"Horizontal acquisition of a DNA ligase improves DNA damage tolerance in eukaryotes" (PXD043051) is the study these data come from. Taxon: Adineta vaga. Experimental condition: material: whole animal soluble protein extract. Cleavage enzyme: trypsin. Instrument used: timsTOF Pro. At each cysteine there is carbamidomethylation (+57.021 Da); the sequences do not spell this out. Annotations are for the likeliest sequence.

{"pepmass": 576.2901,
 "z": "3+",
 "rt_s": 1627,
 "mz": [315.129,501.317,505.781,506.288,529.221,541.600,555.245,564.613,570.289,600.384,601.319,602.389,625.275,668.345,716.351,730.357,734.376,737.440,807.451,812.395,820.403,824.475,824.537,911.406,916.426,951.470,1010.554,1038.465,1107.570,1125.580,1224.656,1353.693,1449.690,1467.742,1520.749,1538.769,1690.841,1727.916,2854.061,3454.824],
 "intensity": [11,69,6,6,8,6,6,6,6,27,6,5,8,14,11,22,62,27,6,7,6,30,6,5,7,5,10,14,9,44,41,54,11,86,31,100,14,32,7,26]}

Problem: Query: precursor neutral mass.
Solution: 1725.848 Da, i.e. (m/z − 1.00728) × 3.

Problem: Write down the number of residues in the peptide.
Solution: A total of 15 residues.

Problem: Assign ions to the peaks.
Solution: 501.317 (y4); 600.384 (y5); 737.440 (y6); 824.475 (y7); 1010.554 (y8); 505.781 (y8^2+); 1125.580 (y9); 1224.656 (y10); 1353.693 (y11); 1467.742 (y12); 734.376 (y12^2+); 1538.769 (y13); 820.403 (y14^2+); 807.451 (y7-NH3); 1107.570 (y9-H2O); 668.345 (y11-H2O^2+); 1520.749 (y13-H2O); 555.245 (b10-H2O^2+); 570.289 (precursor-H2O^3+); 315.129 (internal ANE); 506.288 (y8^2+ M+1)

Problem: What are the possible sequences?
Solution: STANEVDWSHVPTKR (confidence 99%)

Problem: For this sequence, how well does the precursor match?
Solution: The expected m/z is 576.2884, making the error +2.9 ppm.

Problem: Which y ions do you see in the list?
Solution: y4, y5, y6, y7, y8, y9, y10, y11, y12, y13 and y14.

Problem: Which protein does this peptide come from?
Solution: HTH La-type RNA-binding domain-containing protein (IZO911_LOCUS3541, A0A813NK73, Adineta steineri), residues 447 to 461; it is shared, with other genes numbering 5.